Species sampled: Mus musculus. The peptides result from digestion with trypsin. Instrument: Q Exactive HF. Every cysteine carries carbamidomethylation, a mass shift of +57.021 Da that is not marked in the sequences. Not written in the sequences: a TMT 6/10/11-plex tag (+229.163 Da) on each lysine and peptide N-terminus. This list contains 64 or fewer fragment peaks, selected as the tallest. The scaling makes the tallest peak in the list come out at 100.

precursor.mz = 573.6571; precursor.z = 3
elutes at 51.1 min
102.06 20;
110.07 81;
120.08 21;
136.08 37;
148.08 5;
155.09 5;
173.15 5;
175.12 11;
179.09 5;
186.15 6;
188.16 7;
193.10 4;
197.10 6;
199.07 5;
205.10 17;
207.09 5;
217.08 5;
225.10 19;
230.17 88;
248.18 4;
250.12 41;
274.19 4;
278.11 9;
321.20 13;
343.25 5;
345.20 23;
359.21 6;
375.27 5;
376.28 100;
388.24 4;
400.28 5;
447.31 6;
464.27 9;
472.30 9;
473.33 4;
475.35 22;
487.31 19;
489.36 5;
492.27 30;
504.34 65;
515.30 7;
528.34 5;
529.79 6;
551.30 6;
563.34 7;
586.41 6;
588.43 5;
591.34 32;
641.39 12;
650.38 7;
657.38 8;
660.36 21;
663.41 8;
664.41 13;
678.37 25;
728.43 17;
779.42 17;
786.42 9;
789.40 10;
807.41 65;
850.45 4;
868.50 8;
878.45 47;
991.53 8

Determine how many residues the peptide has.
11 amino acid residues.

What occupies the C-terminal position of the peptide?
Lysine (K)

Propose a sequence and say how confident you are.
DFVSEAISHQK
Estimated probability: 99%

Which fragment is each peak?
* 376.28 = y1
* 504.34 = y2
* 641.39 = y3
* 321.20 = y3^2
* 728.43 = y4
* 345.20 = b1
* 492.27 = b2
* 591.34 = b3
* 678.37 = b4
* 807.41 = b5
* 878.45 = b6
* 991.53 = b7
* 487.31 = y2-NH3
* 660.36 = b4-H2O
* 789.40 = b5-H2O
* 464.27 = a2
* 563.34 = a3
* 650.38 = a4
* 779.42 = a5
* 850.45 = a6
* 197.10 = internal SH-CO
* 199.07 = internal SE-H2O
* 207.09 = internal SH-H2O
* 217.08 = internal SE
* 225.10 = internal SH
* 102.06 = imm. E
* 110.07 = imm. H
* 120.08 = imm. F
* 230.17 = whole tag

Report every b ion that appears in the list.
b1, b2, b3, b4, b5, b6 and b7.